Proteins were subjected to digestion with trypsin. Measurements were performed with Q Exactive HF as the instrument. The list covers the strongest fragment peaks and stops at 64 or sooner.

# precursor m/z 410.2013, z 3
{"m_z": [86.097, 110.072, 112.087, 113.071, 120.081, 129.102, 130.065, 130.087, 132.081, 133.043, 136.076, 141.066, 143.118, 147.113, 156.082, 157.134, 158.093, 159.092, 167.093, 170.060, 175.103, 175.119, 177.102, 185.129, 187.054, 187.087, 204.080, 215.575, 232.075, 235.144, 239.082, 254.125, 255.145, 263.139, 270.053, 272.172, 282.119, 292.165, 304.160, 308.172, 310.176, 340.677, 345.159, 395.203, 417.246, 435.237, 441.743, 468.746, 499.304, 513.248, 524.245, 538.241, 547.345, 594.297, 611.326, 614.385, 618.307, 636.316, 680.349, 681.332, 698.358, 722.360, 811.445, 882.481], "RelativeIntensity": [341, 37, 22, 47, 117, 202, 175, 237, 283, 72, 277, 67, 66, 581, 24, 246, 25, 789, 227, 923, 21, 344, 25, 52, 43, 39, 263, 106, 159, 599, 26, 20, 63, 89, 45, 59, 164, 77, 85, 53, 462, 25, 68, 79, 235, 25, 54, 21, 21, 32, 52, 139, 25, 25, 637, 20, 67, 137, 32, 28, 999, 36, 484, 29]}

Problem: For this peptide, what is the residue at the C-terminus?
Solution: Arginine, i.e. R.

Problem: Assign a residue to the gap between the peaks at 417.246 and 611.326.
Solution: Gap 194.080: histidine (H) with carbamidomethylation, residue mass 194.080.

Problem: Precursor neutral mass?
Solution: That works out to 1227.582 Da: (m/z − 1.00728) × 3.

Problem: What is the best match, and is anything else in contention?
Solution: WC[Carbamidomethyl]ALSH[Carbamidomethyl]LER (prob. 90%)

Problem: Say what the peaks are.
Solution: 175.119 y1, 304.160 y2, 417.246 y3, 611.326 y4, 698.358 y5, 811.445 y6, 882.481 y7, 441.743 y7++, 158.093 y1-NH3, 594.297 y4-NH3, 680.349 y5-H2O, 681.332 y5-NH3, 340.677 y5-H2O++, 513.248 y8-NH3++, 345.159 int. C[Carbamidomethyl]AL, 395.203 int. LSH[Carbamidomethyl], 524.245 int. SH[Carbamidomethyl]LE, 86.097 L/I immonium, 110.072 H immonium, 112.087 R-NH3 immonium, 133.043 C(cam) immonium, 159.092 W immonium